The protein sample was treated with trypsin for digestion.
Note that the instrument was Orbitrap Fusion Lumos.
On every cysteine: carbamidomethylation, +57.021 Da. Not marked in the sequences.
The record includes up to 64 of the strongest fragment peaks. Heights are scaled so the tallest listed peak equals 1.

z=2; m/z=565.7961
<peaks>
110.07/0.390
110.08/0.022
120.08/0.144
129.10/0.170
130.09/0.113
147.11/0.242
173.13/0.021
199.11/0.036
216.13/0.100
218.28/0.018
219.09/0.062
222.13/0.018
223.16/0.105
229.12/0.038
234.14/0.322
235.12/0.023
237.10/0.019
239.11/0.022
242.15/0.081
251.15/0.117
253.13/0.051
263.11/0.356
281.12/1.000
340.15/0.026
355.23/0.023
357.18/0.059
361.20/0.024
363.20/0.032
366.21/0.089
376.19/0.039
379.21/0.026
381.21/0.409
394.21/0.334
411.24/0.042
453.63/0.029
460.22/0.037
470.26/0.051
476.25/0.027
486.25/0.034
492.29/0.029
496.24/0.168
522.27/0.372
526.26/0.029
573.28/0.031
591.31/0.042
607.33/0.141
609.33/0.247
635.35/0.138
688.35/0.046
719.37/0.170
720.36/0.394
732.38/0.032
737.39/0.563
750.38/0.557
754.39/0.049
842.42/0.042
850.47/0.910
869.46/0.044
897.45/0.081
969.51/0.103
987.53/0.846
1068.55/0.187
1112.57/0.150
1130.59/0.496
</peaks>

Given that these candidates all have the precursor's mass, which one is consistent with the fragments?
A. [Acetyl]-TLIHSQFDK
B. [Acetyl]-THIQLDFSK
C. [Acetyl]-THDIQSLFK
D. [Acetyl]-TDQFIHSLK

B. Matched ions (b and y): 3 for A, 14 for B, 4 for C and 2 for D.

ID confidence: near certain
Fragment ions: 110.07 imm(H), 120.08 imm(F), 129.10 y1-18, 130.09 y1-17, 147.11 y1, 216.13 y2-18, 223.16 internal HI-28, 229.12 internal LD, 234.14 y2, 242.15 internal IQ, 251.15 internal HI, 253.13 a2, 263.11 b2-18, 281.12 b2, 355.23 internal IQL, 357.18 internal QLD, 363.20 y3-18, 366.21 a3, 379.21 internal HIQ, 381.21 y3, 394.21 b3, 492.29 internal HIQL, 496.24 y4, 522.27 b4, 591.31 y5-18, 609.33 y5, 635.35 b5, 719.37 y6-18, 720.36 y6-17, 737.39 y6, 750.38 b6, 850.47 y7, 897.45 b7, 969.51 y8-18, 987.53 y8, 1130.59 parent